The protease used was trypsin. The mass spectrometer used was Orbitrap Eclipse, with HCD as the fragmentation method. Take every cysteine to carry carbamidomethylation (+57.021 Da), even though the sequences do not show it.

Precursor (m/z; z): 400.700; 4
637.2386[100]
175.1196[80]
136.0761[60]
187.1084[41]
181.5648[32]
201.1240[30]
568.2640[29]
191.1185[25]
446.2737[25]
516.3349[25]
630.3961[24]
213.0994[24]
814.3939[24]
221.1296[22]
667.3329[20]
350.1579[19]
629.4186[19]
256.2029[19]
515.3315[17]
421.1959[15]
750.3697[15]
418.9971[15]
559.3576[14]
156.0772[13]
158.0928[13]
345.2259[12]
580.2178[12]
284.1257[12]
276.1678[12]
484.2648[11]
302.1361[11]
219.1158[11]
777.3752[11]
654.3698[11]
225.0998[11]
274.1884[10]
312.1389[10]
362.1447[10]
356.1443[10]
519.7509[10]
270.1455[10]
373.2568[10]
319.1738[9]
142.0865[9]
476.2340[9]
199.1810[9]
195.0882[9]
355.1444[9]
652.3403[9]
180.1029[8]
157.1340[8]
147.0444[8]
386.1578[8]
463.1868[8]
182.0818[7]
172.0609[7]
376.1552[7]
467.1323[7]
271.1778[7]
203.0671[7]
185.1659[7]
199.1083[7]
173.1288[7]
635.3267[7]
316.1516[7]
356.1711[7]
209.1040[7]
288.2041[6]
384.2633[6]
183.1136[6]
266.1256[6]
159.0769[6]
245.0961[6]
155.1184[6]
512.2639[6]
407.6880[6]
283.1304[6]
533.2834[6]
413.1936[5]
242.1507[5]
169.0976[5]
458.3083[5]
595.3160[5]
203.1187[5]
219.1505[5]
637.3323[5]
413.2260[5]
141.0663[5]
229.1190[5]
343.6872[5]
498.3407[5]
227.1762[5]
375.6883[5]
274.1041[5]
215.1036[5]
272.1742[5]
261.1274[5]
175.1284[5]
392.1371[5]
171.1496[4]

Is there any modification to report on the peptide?
No, nothing to report.

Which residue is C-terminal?
Arginine, R.

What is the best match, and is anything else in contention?
DVTFVSHCGIAHTR 99%

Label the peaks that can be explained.
175.1196 (y1) | 276.1678 (y2) | 413.2260 (y3) | 484.2648 (y4) | 654.3698 (y6) | 476.2340 (y8²⁺) | 519.7509 (y9²⁺) | 215.1036 (b2) | 316.1516 (b3) | 158.0928 (y1-NH3) | 319.1738 (y6-NH3²⁺) | 187.1084 (a2)

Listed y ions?
y1, y2, y3, y4, y6, y8 and y9.

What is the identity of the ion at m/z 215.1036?
m/z 215.1036, ion b2, the first 2 residues (DV), charge 1+.

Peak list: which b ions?
b2 and b3.

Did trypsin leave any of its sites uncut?
It has none.